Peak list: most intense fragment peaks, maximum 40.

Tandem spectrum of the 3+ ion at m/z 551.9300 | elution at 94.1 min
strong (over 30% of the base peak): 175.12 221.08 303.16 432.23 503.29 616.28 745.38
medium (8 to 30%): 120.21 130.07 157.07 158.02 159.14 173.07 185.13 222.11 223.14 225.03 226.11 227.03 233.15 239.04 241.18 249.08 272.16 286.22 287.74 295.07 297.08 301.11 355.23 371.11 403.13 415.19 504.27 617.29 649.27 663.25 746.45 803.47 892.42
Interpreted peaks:
y1 +R	175.12
y2 +Q	303.16
y3 +E	432.23
y4 +A	503.29
y5 +I	616.28
y6 +E	745.38
y7 +F	892.42
b6	663.25
y1-H2O	157.07
y3-NH3	415.19
a2	233.15
immonium F	120.21
y4 13C	504.27
y5 13C	617.29
y6 13C	746.45
Proposed peptide: IFDDGDVFEIAEQR (secure)
Modified residues: none; Elemental formula: C73H108N18O26; Theoretical neutral mass: 1652.7682 Da; Explained intensity: 53%; Protein match: Propionyl-CoA carboxylase beta chain (MSMEG_6391, A0R616); Residues: 291-304; Observed mass: 1652.768 Da

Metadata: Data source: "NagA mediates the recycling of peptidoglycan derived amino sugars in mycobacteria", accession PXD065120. Taxon: Mycolicibacterium smegmatis. Cells grown in 7H9 to OD600 0.8, lysed by lysozyme, bead-beating and sonication; proteins run briefly on SDS-PAGE, in-gel trypsin digestion; nanoLC on Orbitrap Fusion, HCD, label-free. Conditions of this sample: material: whole cells; medium: Middlebrook 7H9; time: mid-exponential phase (OD600 0.8); genotype: wild type. Digested with trypsin. Acquisition was done on Orbitrap Fusion. Fragments were measured at unit resolution, so match them within 0.5 m/z.